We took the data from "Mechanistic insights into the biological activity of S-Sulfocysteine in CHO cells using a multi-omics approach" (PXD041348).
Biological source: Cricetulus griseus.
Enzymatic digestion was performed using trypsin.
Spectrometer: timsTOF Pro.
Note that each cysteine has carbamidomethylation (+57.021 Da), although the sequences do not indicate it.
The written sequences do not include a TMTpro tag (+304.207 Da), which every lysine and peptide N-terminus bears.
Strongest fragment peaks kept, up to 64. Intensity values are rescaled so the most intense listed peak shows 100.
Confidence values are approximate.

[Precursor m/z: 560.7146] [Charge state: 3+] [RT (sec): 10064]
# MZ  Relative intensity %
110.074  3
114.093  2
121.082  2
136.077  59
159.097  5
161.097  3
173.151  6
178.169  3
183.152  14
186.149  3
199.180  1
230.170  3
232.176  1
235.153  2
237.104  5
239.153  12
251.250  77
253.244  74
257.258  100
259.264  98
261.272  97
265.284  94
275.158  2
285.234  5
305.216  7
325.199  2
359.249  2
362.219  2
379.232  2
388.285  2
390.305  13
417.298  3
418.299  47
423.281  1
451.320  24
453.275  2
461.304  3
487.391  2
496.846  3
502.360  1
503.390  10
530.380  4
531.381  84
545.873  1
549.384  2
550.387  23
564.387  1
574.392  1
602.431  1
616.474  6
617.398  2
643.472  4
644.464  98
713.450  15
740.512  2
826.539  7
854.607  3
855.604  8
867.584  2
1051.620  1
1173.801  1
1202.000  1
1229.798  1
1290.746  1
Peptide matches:
* LIIPIIYVK (almost certain)
Theoretical neutral mass: 1679.1246 Da; Error: -1.6 ppm; Bond coverage: 7 of 8; Observed mass: 1679.122 Da; Residues the ladder does not order: P4-I5
Annotated peaks:
451.320: y1 +K
550.387: y2 +V
713.450: y3 +Y
826.539: y4 +I
418.299: b1 +L
531.381: b2 +I
644.464: b3 +I
854.607: b5 +PI
1229.798: b8 +IYV
390.305: a1
503.390: a2
616.474: a3
136.077: imm. Y
305.216: whole tag